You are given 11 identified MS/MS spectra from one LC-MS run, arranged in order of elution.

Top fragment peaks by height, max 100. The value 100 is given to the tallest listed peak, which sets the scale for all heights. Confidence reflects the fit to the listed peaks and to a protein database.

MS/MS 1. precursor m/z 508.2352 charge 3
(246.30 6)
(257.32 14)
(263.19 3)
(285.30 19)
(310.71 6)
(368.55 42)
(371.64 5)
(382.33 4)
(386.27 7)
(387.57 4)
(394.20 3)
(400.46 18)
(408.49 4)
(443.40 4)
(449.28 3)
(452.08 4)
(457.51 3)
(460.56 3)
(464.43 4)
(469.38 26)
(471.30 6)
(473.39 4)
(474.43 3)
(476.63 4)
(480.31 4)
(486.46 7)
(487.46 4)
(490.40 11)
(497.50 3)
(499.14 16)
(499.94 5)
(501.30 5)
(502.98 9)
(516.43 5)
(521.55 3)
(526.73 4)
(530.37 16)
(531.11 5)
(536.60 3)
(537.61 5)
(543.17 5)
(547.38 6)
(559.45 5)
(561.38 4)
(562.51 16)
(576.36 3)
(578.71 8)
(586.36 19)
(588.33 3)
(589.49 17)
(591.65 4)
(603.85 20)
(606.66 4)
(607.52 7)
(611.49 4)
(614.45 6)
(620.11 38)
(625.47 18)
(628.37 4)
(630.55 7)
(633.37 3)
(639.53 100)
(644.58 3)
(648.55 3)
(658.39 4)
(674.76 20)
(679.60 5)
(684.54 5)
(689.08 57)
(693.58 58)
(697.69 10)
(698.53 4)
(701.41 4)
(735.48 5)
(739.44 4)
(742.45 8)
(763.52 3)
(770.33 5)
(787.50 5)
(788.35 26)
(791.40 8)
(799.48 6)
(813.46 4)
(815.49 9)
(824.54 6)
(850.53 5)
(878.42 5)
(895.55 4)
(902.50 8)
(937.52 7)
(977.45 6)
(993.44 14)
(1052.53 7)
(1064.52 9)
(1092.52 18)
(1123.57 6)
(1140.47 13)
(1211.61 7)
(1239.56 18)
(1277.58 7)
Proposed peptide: HFDADSDDRFAVK (99%)
Molecular formula: C66H95N19O23 | Mass error: -0.7 ppm
Peak identities: y(2) = 246.30; y(4) = 464.43; y(6) = 735.48; y(6)(2+) = 368.55; y(7) = 850.53; y(8) = 937.52; y(8)(2+) = 469.38; y(9) = 1052.53; y(10) = 1123.57; y(10)(2+) = 562.51; y(11)(2+) = 620.11; y(12)(2+) = 693.58; b(2) = 285.30; b(3) = 400.46; b(4) = 471.30; b(5) = 586.36; b(7) = 788.35; b(9)(2+) = 530.37; b(10)(2+) = 603.85; b(11) = 1277.58; b(11)(2+) = 639.53; b(12)(2+) = 689.08; a(2) = 257.32

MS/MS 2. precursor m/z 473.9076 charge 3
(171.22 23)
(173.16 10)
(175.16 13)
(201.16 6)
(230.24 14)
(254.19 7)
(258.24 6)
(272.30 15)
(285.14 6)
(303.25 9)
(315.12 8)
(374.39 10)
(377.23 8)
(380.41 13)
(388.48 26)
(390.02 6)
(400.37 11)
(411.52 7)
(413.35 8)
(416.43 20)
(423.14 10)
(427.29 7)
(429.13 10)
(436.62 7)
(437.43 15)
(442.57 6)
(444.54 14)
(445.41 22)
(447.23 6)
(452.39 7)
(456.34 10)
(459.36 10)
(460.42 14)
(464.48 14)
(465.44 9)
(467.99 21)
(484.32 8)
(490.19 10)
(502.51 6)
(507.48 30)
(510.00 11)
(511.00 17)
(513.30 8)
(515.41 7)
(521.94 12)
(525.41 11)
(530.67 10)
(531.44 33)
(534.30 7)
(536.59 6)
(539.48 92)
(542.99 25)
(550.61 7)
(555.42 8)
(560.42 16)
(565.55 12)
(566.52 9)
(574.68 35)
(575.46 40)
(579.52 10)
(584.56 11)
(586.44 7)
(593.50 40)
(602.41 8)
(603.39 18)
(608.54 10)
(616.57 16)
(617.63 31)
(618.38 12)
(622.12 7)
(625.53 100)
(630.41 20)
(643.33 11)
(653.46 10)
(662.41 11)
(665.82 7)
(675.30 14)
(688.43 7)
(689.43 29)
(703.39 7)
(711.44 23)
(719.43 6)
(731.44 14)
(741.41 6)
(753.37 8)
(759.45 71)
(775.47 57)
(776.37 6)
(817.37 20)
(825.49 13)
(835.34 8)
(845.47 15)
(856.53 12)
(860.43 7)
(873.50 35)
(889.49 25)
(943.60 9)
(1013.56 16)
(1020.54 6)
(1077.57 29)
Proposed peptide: AVTAGM(ox)NPMDLKR (98%)
Molecular formula: C58H102N18O19S2 | Mass error: -0.0 ppm
Peak identities: y(1) = 175.16; y(2) = 303.25; y(3) = 416.43; y(4) = 531.44; y(5) = 662.41; y(6) = 759.45; y(6)(2+) = 380.41; y(7) = 873.50; y(7)(2+) = 437.43; y(8) = 1020.54; y(8)(2+) = 511.00; y(9) = 1077.57; y(9)(2+) = 539.48; y(10)(2+) = 574.68; y(11)(2+) = 625.53; b(2) = 171.22; b(3) = 272.30; b(5) = 400.37; b(9) = 889.49; b(9)(2+) = 445.41; y(4)-H2O = 513.30; y(7)-NH3 = 856.53; b(7)-H2O = 643.33; prec-H2O(3+) = 467.99

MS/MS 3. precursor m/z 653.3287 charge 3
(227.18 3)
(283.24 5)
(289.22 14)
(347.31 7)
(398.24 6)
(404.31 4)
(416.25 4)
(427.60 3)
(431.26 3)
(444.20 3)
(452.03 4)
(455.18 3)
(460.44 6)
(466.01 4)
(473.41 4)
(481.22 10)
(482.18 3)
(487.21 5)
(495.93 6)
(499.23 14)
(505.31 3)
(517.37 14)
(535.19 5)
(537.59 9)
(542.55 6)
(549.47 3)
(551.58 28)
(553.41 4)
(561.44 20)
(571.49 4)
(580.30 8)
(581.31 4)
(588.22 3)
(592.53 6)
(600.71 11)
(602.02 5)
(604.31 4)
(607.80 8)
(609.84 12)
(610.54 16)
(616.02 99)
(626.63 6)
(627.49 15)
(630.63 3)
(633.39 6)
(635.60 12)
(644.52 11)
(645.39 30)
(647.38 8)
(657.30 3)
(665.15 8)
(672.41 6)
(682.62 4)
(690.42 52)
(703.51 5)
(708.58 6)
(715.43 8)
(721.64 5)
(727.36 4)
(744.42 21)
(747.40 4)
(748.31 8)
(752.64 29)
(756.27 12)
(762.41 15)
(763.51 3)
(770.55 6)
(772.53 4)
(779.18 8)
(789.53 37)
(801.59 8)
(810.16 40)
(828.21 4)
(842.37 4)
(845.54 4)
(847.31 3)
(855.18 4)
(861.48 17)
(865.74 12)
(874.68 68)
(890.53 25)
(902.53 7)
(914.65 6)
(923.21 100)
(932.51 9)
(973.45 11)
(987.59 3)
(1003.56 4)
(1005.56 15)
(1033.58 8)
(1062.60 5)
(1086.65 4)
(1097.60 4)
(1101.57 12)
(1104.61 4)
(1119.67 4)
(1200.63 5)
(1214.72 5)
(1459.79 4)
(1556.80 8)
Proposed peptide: IPEDSRYPGAQVQIDNR (99%)
Molecular formula: C83H132N26O29 | Mass error: -0.6 ppm
Peak identities: y(2) = 289.22; y(3) = 404.31; y(4) = 517.37; y(5) = 645.39; y(6) = 744.42; y(10) = 1097.60; y(10)(2+) = 549.47; y(13)(2+) = 752.64; y(14)(2+) = 810.16; y(15)(2+) = 874.68; y(16)(2+) = 923.21; y(16)(3+) = 616.02; b(4) = 455.18; b(7) = 861.48; b(7)(2+) = 431.26; b(10) = 1086.65; b(11) = 1214.72; b(11)(2+) = 607.80; y(4)-H2O or b(9)-H2O(2+) = 499.23; prec-H2O(3+) = 647.38

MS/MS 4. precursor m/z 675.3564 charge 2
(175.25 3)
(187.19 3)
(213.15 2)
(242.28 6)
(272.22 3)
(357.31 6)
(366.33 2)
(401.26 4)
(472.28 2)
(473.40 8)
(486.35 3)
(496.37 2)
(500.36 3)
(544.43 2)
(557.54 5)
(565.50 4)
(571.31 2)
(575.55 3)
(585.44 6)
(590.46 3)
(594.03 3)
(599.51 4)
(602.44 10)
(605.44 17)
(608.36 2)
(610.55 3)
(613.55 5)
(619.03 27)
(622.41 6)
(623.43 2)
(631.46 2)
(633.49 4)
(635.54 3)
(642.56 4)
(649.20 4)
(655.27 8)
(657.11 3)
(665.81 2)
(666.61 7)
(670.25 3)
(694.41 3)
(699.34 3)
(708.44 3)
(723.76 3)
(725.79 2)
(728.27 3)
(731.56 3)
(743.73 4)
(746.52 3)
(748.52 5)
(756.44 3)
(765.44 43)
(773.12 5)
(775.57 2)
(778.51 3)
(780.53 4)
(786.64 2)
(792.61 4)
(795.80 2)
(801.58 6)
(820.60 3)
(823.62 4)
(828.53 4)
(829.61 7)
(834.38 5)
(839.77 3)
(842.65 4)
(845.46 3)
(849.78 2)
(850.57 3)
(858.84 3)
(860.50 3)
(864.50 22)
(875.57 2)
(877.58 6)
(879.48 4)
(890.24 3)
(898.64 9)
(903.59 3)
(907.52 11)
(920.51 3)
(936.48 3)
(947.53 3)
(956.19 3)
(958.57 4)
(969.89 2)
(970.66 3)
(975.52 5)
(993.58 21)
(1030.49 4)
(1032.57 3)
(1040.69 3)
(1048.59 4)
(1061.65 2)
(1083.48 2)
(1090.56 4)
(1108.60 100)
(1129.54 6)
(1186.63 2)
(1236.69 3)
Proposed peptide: LKDEVYEAINR (99%)
Molecular formula: C59H96N16O20 | Mass error: -0.3 ppm
Peak identities: y(1) = 175.25; y(4) = 473.40; y(5) = 602.44; y(6) = 765.44; y(7) = 864.50; y(8) = 993.58; y(9) = 1108.60; y(10) = 1236.69; y(10)(2+) = 619.03; b(2) = 242.28; b(3) = 357.31; b(4) = 486.35; b(6) = 748.52; b(7) = 877.58; b(9) = 1061.65; y(2)-NH3 = 272.22; b(7)-NH3 = 860.50

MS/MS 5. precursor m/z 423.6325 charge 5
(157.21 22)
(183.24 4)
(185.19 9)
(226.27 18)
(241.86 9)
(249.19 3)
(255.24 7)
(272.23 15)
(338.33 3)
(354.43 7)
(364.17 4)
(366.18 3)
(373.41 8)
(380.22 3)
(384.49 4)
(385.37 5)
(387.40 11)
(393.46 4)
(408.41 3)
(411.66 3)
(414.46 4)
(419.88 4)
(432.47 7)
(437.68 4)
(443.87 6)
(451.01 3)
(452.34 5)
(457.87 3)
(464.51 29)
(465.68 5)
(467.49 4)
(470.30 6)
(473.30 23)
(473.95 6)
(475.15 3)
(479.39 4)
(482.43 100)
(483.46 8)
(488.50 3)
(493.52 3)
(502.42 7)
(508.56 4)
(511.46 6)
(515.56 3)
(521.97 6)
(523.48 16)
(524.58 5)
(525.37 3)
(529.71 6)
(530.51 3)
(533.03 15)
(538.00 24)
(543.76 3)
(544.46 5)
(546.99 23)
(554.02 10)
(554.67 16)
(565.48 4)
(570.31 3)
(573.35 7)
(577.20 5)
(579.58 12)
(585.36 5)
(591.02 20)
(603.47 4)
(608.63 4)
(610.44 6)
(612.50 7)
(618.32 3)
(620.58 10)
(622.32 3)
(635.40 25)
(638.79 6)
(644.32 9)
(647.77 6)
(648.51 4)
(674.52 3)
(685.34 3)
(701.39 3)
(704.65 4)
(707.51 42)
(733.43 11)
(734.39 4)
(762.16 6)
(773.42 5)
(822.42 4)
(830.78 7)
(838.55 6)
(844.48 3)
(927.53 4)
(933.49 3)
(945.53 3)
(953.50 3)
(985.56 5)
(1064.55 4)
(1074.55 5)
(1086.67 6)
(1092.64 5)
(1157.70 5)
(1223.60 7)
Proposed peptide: AIAAQHDLHATFMPKPIPR (99%)
Molecular formula: C96H152N28O24S | Mass error: +0.3 ppm
Peak identities: y(2) = 272.23; y(3) = 385.37; y(4) = 482.43; y(4)(2+) = 241.86; y(5) = 610.44; y(6) = 707.51; y(7) = 838.55; y(8) = 985.56; y(9) = 1086.67; y(10) = 1157.70; y(10)(2+) = 579.58; y(14)(3+) = 554.02; y(16)(3+) = 620.58; y(17)(3+) = 644.32; b(2) = 185.19; b(9)(2+) = 479.39; y(2)-NH3 = 255.24; a(2) or y(1)-H2O = 157.21; y(15)-H2O(3+) or y(15)-NH3(3+) = 591.02; y(4) iso1 = 483.46

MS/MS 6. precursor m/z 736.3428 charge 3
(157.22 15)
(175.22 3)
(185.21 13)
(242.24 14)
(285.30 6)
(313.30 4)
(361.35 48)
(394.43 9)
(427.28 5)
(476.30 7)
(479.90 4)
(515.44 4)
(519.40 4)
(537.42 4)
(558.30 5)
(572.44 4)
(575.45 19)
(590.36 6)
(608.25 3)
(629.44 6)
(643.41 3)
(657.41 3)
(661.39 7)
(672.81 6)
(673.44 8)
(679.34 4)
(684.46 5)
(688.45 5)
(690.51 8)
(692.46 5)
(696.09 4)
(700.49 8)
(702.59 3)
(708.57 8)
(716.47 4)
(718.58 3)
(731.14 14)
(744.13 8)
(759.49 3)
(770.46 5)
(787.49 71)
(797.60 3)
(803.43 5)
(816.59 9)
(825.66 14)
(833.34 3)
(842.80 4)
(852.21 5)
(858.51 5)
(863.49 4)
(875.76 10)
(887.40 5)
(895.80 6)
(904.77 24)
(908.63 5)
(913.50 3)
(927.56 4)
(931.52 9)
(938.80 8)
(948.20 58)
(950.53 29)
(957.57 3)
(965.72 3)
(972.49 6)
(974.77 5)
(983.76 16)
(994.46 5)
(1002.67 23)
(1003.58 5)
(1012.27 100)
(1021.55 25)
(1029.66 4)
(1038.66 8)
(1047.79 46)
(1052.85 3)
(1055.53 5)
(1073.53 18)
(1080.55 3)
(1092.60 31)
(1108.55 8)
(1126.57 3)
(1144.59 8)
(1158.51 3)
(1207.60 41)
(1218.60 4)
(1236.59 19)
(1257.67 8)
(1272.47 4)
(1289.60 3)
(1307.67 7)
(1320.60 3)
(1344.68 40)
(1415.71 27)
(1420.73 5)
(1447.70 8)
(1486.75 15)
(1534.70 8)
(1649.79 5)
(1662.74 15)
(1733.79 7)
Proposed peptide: LAGASGTYAAHDAAYPDVDWR (99%)
Molecular formula: C98H139N27O32 | Mass error: -0.6 ppm
Peak identities: y(1) = 175.22; y(2) = 361.35; y(3) = 476.30; y(4) = 575.45; y(5) = 690.51; y(6) = 787.49; y(6)(2+) = 394.43; y(7) = 950.53; y(8) = 1021.55; y(9) = 1092.60; y(10) = 1207.60; y(11) = 1344.68; y(11)(2+) = 672.81; y(12) = 1415.71; y(12)(2+) = 708.57; y(13) = 1486.75; y(13)(2+) = 744.13; y(14) = 1649.79; y(14)(2+) = 825.66; y(15)(2+) = 875.76; y(16)(2+) = 904.77; y(17)(2+) = 948.20; y(18)(2+) = 983.76; y(19)(2+) = 1012.27; y(20)(2+) = 1047.79; b(2) = 185.21; b(3) = 242.24; b(4) = 313.30; b(10) = 863.49; b(14) = 1257.67; b(14)(2+) = 629.44; b(15) = 1420.73; b(16)(2+) = 759.49; y(6)-NH3 = 770.46; y(14)-H2O(2+) = 816.59; y(15)-NH3 = 1733.79; a(4) = 285.30; a(2) or y(1)-H2O = 157.22

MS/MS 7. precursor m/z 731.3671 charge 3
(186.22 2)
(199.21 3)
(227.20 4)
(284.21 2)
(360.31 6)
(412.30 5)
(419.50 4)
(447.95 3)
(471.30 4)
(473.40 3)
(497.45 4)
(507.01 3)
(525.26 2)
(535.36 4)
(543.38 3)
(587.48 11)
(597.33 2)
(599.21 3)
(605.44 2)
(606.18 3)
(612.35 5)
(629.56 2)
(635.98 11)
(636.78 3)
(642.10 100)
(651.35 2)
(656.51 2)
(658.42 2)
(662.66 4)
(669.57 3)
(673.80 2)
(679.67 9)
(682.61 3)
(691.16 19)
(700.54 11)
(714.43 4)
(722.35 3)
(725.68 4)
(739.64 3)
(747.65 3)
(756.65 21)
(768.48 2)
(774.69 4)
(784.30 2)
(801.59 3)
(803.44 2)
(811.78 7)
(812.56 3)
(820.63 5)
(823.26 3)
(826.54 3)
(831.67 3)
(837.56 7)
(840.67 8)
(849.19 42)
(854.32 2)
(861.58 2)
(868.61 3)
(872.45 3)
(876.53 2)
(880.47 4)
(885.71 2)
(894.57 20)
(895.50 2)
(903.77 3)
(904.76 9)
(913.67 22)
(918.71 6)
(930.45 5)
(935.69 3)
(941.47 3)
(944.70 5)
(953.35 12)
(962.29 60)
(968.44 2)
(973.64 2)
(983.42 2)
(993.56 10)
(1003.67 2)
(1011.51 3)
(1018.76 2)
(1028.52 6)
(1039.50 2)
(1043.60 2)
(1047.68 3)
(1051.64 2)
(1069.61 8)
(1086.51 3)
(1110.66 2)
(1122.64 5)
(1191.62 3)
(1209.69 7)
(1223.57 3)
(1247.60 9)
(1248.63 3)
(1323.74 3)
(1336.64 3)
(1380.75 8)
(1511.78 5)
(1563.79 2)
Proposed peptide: VGLPEGQMGNSEVGHLNIGAGR (99%)
Molecular formula: C91H150N30O31S | Mass error: -0.4 ppm
Peak identities: y(4) = 360.31; y(5) = 473.40; y(6) = 587.48; y(7) = 700.54; y(8) = 837.56; y(9) = 894.57; y(10) = 993.56; y(11) = 1122.64; y(12) = 1209.69; y(13) = 1323.74; y(14) = 1380.75; y(14)(2+) = 691.16; y(15) = 1511.78; y(15)(2+) = 756.65; y(17)(2+) = 849.19; y(18)(2+) = 913.67; y(19)(2+) = 962.29; y(19)(3+) = 642.10; y(20)(2+) = 1018.76; y(20)(3+) = 679.67; b(16)(2+) = 803.44; y(9)-H2O = 876.53; y(18)-H2O(2+) = 904.76; y(19)-H2O(3+) = 635.98; b(6)-H2O = 535.36; y(19)-H2O(2+) or y(19)-NH3(2+) = 953.35; y(9) iso1 = 895.50

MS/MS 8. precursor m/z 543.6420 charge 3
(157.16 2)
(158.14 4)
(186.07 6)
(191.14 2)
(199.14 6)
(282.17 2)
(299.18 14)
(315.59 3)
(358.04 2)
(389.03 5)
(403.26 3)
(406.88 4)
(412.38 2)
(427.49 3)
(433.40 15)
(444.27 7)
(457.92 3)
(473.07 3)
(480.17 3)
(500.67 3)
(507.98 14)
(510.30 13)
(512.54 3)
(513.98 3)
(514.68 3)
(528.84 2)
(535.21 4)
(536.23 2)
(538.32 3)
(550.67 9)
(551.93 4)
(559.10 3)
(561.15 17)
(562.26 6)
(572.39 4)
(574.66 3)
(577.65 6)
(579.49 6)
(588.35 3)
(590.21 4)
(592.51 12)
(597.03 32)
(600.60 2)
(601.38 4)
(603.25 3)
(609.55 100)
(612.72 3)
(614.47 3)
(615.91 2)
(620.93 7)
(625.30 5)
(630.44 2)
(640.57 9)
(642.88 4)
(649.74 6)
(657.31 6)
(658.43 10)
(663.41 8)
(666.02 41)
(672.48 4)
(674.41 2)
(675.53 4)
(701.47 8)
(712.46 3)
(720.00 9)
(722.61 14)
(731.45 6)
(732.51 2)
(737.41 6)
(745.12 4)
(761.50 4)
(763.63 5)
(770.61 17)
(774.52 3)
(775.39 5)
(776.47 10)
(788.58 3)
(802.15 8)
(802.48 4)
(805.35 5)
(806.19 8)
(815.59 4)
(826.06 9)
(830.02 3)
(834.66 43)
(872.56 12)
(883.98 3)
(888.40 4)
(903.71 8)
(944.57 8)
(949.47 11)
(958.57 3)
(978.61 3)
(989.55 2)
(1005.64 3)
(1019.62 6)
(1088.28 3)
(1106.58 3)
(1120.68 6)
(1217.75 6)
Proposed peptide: NALLPTFGGSVKPTAR (99%)
Molecular formula: C73H121N21O21 | Mass error: -0.3 ppm
Peak identities: y(4) = 444.27; y(5) = 572.39; y(8) = 815.59; y(9) = 872.56; y(10) = 1019.62; y(10)(2+) = 510.30; y(11) = 1120.68; y(11)(2+) = 561.15; y(12) = 1217.75; y(12)(2+) = 609.55; y(13)(2+) = 666.02; y(14)(2+) = 722.61; b(2) = 186.07; b(3) = 299.18; b(4) = 412.38; b(10) = 958.57; b(6)-H2O = 592.51

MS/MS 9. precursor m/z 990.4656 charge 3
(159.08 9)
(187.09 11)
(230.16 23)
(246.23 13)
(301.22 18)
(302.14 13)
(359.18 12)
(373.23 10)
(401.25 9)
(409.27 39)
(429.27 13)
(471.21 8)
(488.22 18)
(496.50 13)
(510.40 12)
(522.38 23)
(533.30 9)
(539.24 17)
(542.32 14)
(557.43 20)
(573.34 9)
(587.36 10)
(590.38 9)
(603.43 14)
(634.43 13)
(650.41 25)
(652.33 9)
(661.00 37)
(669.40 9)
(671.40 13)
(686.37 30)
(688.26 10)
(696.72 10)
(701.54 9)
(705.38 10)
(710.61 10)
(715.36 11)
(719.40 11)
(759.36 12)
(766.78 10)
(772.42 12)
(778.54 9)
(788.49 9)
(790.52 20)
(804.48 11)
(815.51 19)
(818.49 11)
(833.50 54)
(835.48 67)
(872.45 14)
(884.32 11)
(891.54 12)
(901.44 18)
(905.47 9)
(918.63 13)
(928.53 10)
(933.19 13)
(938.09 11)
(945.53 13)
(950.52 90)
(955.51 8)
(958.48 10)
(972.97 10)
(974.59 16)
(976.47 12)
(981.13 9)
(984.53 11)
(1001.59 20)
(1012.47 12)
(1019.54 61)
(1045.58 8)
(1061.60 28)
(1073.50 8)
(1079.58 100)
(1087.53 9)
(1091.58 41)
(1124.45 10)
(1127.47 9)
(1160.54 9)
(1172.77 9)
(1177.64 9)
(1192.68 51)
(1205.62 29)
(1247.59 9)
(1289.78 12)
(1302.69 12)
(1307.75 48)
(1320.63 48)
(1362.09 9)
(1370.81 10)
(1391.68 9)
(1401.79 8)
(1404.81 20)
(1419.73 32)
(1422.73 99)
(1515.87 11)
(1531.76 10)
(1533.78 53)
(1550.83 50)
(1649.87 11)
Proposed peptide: TQAKQEFWGEDVQDDLEDGQQIYVK (99%)
Molecular formula: C130H193N33O47 | Mass error: +0.8 ppm
Peak identities: y(2) = 246.23; y(3) = 409.27; y(4) = 522.38; y(5) = 650.41; y(6) = 778.54; y(7) = 835.48; y(8) = 950.52; y(9) = 1079.58; y(10) = 1192.68; y(11) = 1307.75; y(12) = 1422.73; y(13) = 1550.83; y(14) = 1649.87; y(23)(2+) = 1370.81; b(2) = 230.16; b(3) = 301.22; b(4) = 429.27; b(5) = 557.43; b(6) = 686.37; b(7) = 833.50; b(8) = 1019.54; b(8)(2+) = 510.40; b(10) = 1205.62; b(10)(2+) = 603.43; b(11) = 1320.63; b(11)(2+) = 661.00; b(12) = 1419.73; b(12)(2+) = 710.61; b(20)(2+) = 1160.54; y(7)-NH3 = 818.49; y(9)-H2O = 1061.60; y(13)-NH3 = 1533.78; b(6)-NH3 = 669.40; b(12)-H2O(2+) = 701.54; b(19)-H2O(2+) = 1087.53; a(10) = 1177.64; b(17)-H2O(2+) or b(8)-H2O = 1001.59; prec-H2O(3+) = 984.53; W immonium = 159.08

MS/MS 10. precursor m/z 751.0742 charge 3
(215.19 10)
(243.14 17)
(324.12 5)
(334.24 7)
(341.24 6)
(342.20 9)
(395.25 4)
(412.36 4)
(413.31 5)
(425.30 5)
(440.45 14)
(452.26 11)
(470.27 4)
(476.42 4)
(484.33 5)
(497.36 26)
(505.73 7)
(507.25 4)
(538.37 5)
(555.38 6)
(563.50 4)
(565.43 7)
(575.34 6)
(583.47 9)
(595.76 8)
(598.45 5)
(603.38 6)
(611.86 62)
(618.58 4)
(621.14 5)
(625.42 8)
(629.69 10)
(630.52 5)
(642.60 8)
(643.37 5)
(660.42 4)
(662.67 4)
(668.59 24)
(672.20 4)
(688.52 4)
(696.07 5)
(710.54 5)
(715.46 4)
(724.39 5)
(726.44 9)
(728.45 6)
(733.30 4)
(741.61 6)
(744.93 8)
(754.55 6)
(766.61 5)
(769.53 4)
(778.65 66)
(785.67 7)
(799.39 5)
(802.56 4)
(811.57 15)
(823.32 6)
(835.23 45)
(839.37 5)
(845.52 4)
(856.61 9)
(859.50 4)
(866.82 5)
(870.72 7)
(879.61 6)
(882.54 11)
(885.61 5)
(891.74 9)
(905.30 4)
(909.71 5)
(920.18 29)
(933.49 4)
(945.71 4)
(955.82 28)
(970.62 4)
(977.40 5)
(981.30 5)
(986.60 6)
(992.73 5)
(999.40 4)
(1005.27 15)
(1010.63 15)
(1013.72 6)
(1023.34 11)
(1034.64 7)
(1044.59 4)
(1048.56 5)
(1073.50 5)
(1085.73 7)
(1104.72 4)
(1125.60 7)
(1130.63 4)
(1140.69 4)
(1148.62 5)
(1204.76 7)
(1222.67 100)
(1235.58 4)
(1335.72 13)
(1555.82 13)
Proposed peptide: ELVAGLIGYLPDQAGEKPPQR (99%)
Molecular formula: C101H163N27O31 | Mass error: -0.0 ppm
Peak identities: y(4) = 497.36; y(5) = 625.42; y(6) = 754.55; y(7) = 811.57; y(8) = 882.54; y(9) = 1010.63; y(10) = 1125.60; y(10)(2+) = 563.50; y(11) = 1222.67; y(11)(2+) = 611.86; y(12) = 1335.72; y(12)(2+) = 668.59; y(14) = 1555.82; y(14)(2+) = 778.65; y(15)(2+) = 835.23; y(16)(2+) = 891.74; y(17)(2+) = 920.18; y(18)(2+) = 955.82; y(19)(2+) = 1005.27; b(2) = 243.14; b(3) = 342.20; b(4) = 413.31; b(5) = 470.27; b(6) = 583.47; b(4)-H2O = 395.25; b(5)-H2O = 452.26; b(6)-H2O = 565.43; a(2) = 215.19

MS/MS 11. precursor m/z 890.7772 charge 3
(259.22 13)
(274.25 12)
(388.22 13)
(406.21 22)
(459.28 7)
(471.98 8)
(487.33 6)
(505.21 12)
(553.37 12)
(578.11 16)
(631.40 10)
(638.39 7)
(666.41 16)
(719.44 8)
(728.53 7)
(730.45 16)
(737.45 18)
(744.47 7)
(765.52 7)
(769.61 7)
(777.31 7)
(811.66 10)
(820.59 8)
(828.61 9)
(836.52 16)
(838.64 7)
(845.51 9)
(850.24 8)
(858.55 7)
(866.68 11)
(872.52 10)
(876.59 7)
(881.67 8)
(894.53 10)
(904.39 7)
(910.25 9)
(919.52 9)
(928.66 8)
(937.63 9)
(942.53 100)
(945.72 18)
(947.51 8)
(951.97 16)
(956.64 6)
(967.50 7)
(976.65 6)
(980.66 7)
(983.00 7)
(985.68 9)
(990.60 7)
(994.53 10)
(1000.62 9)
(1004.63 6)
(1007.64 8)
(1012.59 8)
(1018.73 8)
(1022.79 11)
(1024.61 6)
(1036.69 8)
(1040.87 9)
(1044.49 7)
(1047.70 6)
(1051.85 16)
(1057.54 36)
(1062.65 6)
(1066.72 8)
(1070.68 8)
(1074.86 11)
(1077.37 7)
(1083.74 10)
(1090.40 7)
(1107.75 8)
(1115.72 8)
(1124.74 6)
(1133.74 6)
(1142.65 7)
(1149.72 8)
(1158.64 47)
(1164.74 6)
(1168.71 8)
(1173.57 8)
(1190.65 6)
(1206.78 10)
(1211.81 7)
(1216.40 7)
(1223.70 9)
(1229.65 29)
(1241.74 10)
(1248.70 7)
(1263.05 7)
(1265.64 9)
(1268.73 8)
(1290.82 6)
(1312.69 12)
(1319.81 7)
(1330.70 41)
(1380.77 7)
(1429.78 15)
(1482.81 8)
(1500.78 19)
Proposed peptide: EEFVPAAGQGAIAVTATDPDVIEDVR (99%)
Molecular formula: C116H184N30O42 | Mass error: -3.2 ppm
Peak identities: y(2) = 274.25; y(5) = 631.40; y(6) = 730.45; y(7) = 845.51; y(8) = 942.53; y(8)(2+) = 471.98; y(10) = 1158.64; y(11) = 1229.65; y(12) = 1330.70; y(13) = 1429.78; y(14) = 1500.78; y(22)(2+) = 1083.74; y(24)(2+) = 1206.78; b(2) = 259.22; b(3) = 406.21; b(4) = 505.21; b(7) = 744.47; b(13) = 1241.74; b(25)(2+) = 1248.70; y(12)-H2O = 1312.69; y(14)-H2O = 1482.81; b(3)-H2O = 388.22; b(4)-H2O = 487.33; b(13)-H2O = 1223.70; a(12) = 1142.65; y(9) or b(11) = 1057.54

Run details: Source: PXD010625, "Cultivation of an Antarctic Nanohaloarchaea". Sample conditions: run type: fraction series; organism: Candidatus Nanohaloarchaeum antarcticus with Halorubrum lacusprofundi (enrichment co-culture); material: cells (whole cell protein extract); extract: SDS-PAGE gel slice, in-gel trypsin digest; fraction: gel slice 52-95 kDa. Digestion was done with trypsin. Spectrometer: Orbitrap Fusion Lumos. Expect fragment mass errors of up to 0.5 m/z.